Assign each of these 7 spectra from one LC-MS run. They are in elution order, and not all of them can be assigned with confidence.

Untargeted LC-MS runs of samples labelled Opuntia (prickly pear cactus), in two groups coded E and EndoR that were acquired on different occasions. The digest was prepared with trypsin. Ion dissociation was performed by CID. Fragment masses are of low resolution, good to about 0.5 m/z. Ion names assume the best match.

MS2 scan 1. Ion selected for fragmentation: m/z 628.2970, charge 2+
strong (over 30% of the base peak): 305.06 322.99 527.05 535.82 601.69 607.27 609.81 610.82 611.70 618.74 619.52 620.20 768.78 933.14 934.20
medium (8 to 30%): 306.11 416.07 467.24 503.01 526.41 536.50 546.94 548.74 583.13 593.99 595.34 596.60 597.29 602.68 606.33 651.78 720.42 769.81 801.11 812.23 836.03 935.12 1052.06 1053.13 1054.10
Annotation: 416.07 -> y4, 503.01 -> y5, 836.03 -> y7, 933.14 -> y8, 467.24 -> y8^2, 535.82 -> y9^2, 322.99 -> b3, 1052.06 -> b9, 305.06 -> b3-H2O, 934.20 -> y8 M+1, 1053.13 -> b9 M+1
Putative peptide: ANHPWFSPDGK 99%
Explained intensity: 28%; Cleavages seen: 6 of 10

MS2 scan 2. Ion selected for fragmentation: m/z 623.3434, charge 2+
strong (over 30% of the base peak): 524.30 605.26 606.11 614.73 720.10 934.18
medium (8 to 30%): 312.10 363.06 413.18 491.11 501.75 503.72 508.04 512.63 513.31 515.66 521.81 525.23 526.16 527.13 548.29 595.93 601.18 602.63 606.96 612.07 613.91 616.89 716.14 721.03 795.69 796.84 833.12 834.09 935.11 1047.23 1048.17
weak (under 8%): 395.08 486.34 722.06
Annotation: 363.06 -> y3, 491.11 -> y4, 605.26 -> y5, 720.10 -> y6, 833.12 -> y7, 934.18 -> y8, 1047.23 -> y9, 524.30 -> y9^2, 312.10 -> b3, 413.18 -> b4, 526.16 -> b5, 395.08 -> b4-H2O, 508.04 -> b5-H2O, 527.13 -> b5 M+1, 721.03 -> y6 M+1, 935.11 -> y8 M+1
Putative peptide: VVLTIDNQSTR 99%
Explained intensity: 53%; Cleavages seen: 7 of 10

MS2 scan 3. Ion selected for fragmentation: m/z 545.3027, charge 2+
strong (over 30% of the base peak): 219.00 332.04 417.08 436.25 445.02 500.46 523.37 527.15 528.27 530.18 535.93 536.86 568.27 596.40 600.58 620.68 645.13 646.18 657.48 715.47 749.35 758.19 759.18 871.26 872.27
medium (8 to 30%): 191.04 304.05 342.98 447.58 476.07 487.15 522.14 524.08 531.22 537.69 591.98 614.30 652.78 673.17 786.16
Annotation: 417.08 -> y3, 530.18 -> y4, 645.13 -> y5, 758.19 -> y6, 871.26 -> y7, 436.25 -> y7^2, 219.00 -> b2, 332.04 -> b3, 445.02 -> b4, 673.17 -> b6, 786.16 -> b7, 191.04 -> a2, 304.05 -> y2 or a3, 535.93 -> parent-H2O^2, 646.18 -> y5 M+1, 759.18 -> y6 M+1, 872.27 -> y7 M+1
Putative peptide: SMIIDILER 99%
Explained intensity: 49%; Cleavages seen: 6 of 8

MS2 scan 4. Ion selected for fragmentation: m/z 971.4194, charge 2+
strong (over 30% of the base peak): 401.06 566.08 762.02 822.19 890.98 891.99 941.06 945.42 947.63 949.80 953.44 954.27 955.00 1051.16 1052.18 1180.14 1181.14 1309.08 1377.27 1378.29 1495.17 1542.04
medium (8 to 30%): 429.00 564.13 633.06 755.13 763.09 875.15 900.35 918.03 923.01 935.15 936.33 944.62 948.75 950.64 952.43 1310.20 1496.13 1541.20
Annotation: 401.06 -> y3, 564.13 -> y4, 1051.16 -> y8, 1180.14 -> y9, 1309.08 -> y10, 1495.17 -> y11, 633.06 -> b5, 762.02 -> b6, 890.98 -> b7, 1378.29 -> b11, 1541.20 -> b12, 429.00 -> b4-H2O, 891.99 -> b7 M+1, 1052.18 -> y8 M+1, 1181.14 -> y9 M+1, 1310.20 -> y10 M+1, 1496.13 -> y11 M+1, 1542.04 -> b12 M+1
Putative peptide: DPSFWEEPNEFYPER 99%
Explained intensity: 50%; Cleavages seen: 6 of 14

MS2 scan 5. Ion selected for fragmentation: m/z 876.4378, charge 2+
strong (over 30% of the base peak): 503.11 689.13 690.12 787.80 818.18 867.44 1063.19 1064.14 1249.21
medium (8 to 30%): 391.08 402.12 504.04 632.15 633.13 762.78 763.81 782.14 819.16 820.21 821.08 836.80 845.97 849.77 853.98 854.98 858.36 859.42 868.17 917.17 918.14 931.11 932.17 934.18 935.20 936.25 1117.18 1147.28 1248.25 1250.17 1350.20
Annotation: 402.12 -> y4, 503.11 -> y5, 632.15 -> y6, 689.13 -> y7, 818.18 -> y8, 931.11 -> y9, 1117.18 -> y11, 1248.25 -> y12, 762.78 -> y14^2, 391.08 -> b3, 821.08 -> b7, 934.18 -> b8, 1063.19 -> b9, 1249.21 -> b11, 1350.20 -> b12, 917.17 -> b8-NH3, 867.44 -> parent-H2O^2, 690.12 -> y7 M+1, 819.16 -> y8 M+1, 932.17 -> y9 M+1, 935.20 -> b8 M+1, 1064.14 -> b9 M+1, 1250.17 -> b11 M+1
Putative peptide: NLYIMDALEGETGGIR 99%
Explained intensity: 68%; Cleavages seen: 10 of 15

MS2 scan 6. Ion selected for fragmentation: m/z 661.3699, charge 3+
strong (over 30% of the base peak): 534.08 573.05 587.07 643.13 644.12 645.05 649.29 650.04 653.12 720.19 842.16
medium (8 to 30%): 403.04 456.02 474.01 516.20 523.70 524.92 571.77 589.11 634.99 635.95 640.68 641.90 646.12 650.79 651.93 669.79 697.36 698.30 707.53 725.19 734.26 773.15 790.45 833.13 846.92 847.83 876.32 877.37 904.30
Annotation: 403.04 -> y3, 516.20 -> y4, 587.07 -> y5, 644.12 -> y6, 571.77 -> y11^2, 573.05 -> b6, 669.79 -> b14^2, 698.30 -> b15^2, 846.92 -> b18^2, 904.30 -> b19^2, 790.45 -> b17^2 or y16-H2O^2, 645.05 -> y6 M+1
Putative peptide: VIGDTSGPILGTNLGALLDR 90%
Explained intensity: 35%; Cleavages seen: 8 of 19

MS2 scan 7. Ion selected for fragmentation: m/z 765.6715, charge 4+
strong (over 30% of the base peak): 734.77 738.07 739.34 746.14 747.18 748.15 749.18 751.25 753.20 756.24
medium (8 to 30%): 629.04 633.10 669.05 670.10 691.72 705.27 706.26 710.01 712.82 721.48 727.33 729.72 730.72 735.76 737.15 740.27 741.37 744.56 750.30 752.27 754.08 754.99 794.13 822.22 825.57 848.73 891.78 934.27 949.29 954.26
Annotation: 949.29 -> y19^2
Putative peptide: VTVTPHLGASTVEAQEGVAIEIAEAVVGALK 60%